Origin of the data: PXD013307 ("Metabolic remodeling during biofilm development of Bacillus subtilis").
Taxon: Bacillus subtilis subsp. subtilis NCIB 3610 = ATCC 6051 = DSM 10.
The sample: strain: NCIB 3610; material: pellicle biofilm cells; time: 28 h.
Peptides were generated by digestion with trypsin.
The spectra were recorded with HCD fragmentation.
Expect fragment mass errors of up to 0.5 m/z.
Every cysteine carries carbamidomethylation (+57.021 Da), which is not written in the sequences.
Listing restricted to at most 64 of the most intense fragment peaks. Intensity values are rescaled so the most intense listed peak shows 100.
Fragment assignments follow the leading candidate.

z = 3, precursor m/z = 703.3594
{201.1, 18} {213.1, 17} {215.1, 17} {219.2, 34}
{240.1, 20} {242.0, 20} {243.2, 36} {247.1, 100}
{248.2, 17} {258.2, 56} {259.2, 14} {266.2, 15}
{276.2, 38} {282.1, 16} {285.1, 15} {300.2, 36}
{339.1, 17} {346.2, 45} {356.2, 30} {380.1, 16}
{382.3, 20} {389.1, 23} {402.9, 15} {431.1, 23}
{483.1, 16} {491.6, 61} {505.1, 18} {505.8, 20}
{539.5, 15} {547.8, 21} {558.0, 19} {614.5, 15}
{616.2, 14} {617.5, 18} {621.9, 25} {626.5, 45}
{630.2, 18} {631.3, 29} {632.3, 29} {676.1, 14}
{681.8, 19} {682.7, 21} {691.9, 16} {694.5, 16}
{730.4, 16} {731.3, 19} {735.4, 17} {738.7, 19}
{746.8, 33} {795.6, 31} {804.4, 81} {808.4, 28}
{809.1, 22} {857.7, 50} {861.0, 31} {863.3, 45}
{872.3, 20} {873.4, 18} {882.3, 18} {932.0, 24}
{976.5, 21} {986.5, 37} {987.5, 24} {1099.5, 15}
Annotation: y2 +EK = 276.2; y3 +I = 389.1; y7 = 857.7; y8 +E = 986.5; y9 +L = 1099.5; y11²⁺ +NH = 676.1; y13²⁺ +HQ = 808.4; y13³⁺ = 539.5; y14²⁺ +F = 882.3; b2 +MD = 247.1; b3 +V = 346.2; b5 +FH = 630.2; b7 +QN = 872.3; b10²⁺ +HLE = 626.5; b12²⁺ +LQ = 746.8; b13²⁺ +N = 804.4; b10-H2O²⁺ = 617.5; a2 = 219.2; y8 isotope = 987.5
Top candidate: MDVFHQNHLELQNLIEK - very high, 99%
Mods: none | Chemical formula: C93H146N26O28S | Calculated monoisotopic mass: 2107.0521 Da | Explained intensity: 39% | Cleavages seen: 13 of 16 | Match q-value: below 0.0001 | Organism: Bacillus subtilis | Measured neutral mass: 2107.056 Da